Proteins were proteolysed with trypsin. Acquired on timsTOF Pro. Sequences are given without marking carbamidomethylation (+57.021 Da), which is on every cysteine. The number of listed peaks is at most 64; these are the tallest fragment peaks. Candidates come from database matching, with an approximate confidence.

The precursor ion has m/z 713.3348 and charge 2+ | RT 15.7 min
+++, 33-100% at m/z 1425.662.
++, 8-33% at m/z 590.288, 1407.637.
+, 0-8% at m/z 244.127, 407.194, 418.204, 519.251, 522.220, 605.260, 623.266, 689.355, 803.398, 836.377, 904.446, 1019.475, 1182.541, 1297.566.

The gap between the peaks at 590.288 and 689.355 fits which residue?
The residue mass of valine (V) is 99.068, which matches the gap of 99.067.

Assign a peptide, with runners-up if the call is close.
KDYDTNVATQDR [99%]

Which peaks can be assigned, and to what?
1425.662 -> precursor, 590.288 -> y(5), 904.446 -> y(8), 522.220 -> b(4), 803.398 -> y(7), 1182.541 -> y(10), 689.355 -> y(6), 519.251 -> y(4), 1297.566 -> y(11), 1019.475 -> y(9), 836.377 -> b(7), 407.194 -> b(3), 418.204 -> y(3), 605.260 -> b(5)-H2O, 623.266 -> b(5), 244.127 -> b(2)

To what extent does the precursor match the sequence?
That is an error of +1.3 ppm, since the calculated m/z is 713.3339.

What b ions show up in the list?
b2, b3, b4, b5 and b7.

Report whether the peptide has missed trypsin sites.
1 altogether: after K1.